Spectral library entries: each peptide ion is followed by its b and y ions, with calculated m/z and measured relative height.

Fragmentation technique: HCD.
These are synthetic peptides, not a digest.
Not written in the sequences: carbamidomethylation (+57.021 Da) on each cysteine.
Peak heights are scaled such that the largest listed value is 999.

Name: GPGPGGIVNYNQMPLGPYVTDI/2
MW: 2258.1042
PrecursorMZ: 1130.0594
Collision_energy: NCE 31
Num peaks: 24
132.102 41 y1
155.081 227 b2
212.103 24 b3
247.129 179 y2
309.156 38 b4
348.177 118 y3
366.177 153 b5
423.199 95 b6
447.245 113 y4
536.283 170 b7
610.308 21 y5
635.351 354 b8
707.361 351 y6
749.394 129 b9
764.383 316 y7
912.457 128 b10
974.519 999 y9
1026.500 90 b11
1105.560 124 y10
1154.559 193 b12
1285.599 435 b13
1382.652 28 b14
1495.736 220 b15
1552.758 131 b16

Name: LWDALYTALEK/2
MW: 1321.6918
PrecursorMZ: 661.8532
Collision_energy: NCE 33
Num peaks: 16
147.113 244 y1
276.155 122 y2
300.171 635 b2
389.239 170 y3
415.198 440 b3
419.239 12 y7²⁺
460.277 179 y4
486.235 177 b4
561.324 281 y5
599.319 51 b5
605.311 38 y10²⁺
724.388 505 y6
837.472 283 y7
908.509 320 y8
1023.536 999 y9
1209.615 118 y10

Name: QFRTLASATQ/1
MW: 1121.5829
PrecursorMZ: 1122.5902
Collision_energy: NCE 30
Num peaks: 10
248.124 99 y2
432.235 278 b3
533.283 112 b4
646.367 101 b5
717.404 116 b6
804.436 102 b7
847.463 194 y8
875.473 90 b8
976.521 483 b9
994.532 999 y9

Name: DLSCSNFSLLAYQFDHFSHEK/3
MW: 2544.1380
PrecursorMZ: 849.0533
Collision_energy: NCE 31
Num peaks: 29
147.113 82 y1
207.111 21 y3²⁺
229.118 999 b2
276.155 101 y2
316.150 266 b3
392.690 27 y6²⁺
413.214 166 y3
476.181 20 b4
500.246 264 y4
587.767 20 y9²⁺
647.315 196 y5
669.299 157 y10²⁺
704.818 288 y11²⁺
761.360 382 y12²⁺
784.374 463 y6
817.902 173 y13²⁺
861.418 631 y14²⁺
899.401 229 y7
934.952 296 y15²⁺
991.973 226 y16²⁺
1035.489 518 y17²⁺
1046.469 373 y8
1115.505 164 y18²⁺
1159.021 346 y19²⁺
1174.528 285 y9
1337.591 451 y10
1408.628 493 y11
1521.712 188 y12
1721.828 26 y14

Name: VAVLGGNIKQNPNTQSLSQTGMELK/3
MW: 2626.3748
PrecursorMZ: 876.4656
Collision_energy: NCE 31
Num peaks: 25
147.113 132 y1
171.113 865 b2
260.197 146 y2
270.181 999 b3
383.265 139 b4
389.239 77 y3
440.287 55 b5
577.301 222 y5
611.351 72 b7
678.349 264 y6
724.435 76 b8
767.383 163 y14²⁺
806.408 149 y7
893.440 637 y8
952.481 105 y17²⁺
980.589 83 b10
1006.524 304 y9
1093.556 474 y10
1123.066 440 y21²⁺
1179.608 324 y22²⁺
1221.614 266 y11
1322.662 260 y12
1533.758 248 y14
1647.801 107 y15
1775.859 68 y16

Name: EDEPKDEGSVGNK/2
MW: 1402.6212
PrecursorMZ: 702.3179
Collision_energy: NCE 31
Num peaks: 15
147.113 159 y1
245.077 302 b2
261.156 86 y2
318.177 309 y3
374.119 72 b3
417.246 62 y4
515.762 999 y10²⁺
561.299 167 y6
580.283 88 y11²⁺
637.797 157 y12²⁺
690.342 72 y7
805.369 380 y8
1030.516 527 y10
1086.459 58 b10
1257.523 76 b12

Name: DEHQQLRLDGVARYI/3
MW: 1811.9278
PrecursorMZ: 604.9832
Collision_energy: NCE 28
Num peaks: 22
132.102 60 y1
245.077 54 b2
295.165 21 y2
382.136 256 b3
454.223 125 b7²⁺
510.194 90 b4
510.765 60 b8²⁺
522.303 34 y4
531.806 160 y9²⁺
568.278 299 b9²⁺
588.348 238 y10²⁺
596.789 51 b10²⁺
621.372 22 y5
638.253 76 b5
646.323 34 b11²⁺
652.378 441 y11²⁺
678.393 218 y6
681.842 21 b12²⁺
716.407 999 y12²⁺
784.936 384 y13²⁺
793.420 45 y7
906.504 56 y8

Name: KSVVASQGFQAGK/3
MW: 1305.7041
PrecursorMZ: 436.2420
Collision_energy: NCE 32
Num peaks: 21
147.113 139 y1
204.134 311 y2
216.134 53 b2
243.158 26 b5²⁺
275.171 542 y3
275.653 30 y5²⁺
286.674 35 b6²⁺
304.164 9 y6²⁺
315.203 153 b3
368.193 24 y7²⁺
379.214 11 b8²⁺
403.230 215 y4
414.271 479 b4
485.308 502 b5
550.298 201 y5
607.320 999 y6
735.378 54 y7
757.420 62 b8
822.410 52 y8
893.448 11 y9
904.489 9 b9

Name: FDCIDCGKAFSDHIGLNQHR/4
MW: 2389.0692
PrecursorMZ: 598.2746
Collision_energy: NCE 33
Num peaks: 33
175.119 191 y1
263.103 266 b2
312.178 56 y2
334.185 13 y5²⁺
362.696 39 y6²⁺
419.238 126 y7²⁺
423.133 134 b3
440.236 47 y3
487.768 178 y8²⁺
527.274 25 y14³⁺
545.281 32 y9²⁺
554.279 144 y4
580.618 135 y15³⁺
588.797 62 y10²⁺
618.960 182 y16³⁺
656.655 182 y17³⁺
662.331 127 y11²⁺
667.363 89 y5
697.850 217 y12²⁺
709.999 393 y18³⁺
724.385 999 y6
748.341 359 y19³⁺
761.897 54 y13²⁺
777.311 21 b13²⁺
790.408 130 y14²⁺
837.469 262 y7
870.423 131 y15²⁺
927.937 301 y16²⁺
974.528 54 y8
984.479 73 y17²⁺
1176.587 21 y10
1323.655 21 y11
1394.692 18 y12

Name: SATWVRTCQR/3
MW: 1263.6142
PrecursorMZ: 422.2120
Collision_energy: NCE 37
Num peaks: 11
159.076 465 b2
175.119 752 y1
303.178 154 y2
360.682 199 y5²⁺
410.216 999 y6²⁺
463.208 132 y3
503.256 965 y7²⁺
553.780 953 y8²⁺
564.256 516 y4
589.298 211 y9²⁺
720.357 41 y5

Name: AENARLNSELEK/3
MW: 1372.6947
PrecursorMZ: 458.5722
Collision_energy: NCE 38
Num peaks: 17
147.113 999 y1
201.087 653 b2
276.155 493 y2
315.130 40 b3
389.239 321 y3
494.775 50 y8²⁺
518.282 55 y4
530.293 161 y9²⁺
542.268 57 b5
587.315 518 y10²⁺
605.314 109 y5
651.836 170 y11²⁺
655.352 17 b6
719.357 72 y6
832.441 62 y7
985.470 28 b9
988.542 9 y8